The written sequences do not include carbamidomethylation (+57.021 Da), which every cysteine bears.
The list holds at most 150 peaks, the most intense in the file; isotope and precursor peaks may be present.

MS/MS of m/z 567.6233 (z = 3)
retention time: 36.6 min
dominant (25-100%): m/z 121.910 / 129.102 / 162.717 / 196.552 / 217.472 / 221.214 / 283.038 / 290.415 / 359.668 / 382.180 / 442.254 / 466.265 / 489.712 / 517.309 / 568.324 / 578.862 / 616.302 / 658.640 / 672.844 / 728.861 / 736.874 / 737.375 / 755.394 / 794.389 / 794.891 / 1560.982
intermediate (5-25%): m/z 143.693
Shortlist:
#1 IDQLERENADLQTR, probability 90%
Modifications: none | Formula: C69H117N23O27 | Monoisotopic mass: 1699.8489 Da | Explained intensity: 42% | Backbone bonds with an ion: 6 of 13 | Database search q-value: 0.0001 | Neutral mass: 1699.848 Da | Order taken from the database: E5-R6, E7-D10, L11-R14
Matched peaks:
y4 517.309
y10(2+) 616.302
y11(2+) 672.844
y12(2+) 736.874
y12(2+) 13C 737.375
b6 755.394
y13(2+) 794.389
y13(2+) 13C 794.891

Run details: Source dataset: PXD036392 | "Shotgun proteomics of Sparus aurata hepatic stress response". Organism(s): Sparus aurata. Sample conditions: material: liver; trial: overcrowding; time: 54 days. For digestion, trypsin was used. MS/MS acquired on Q Exactive.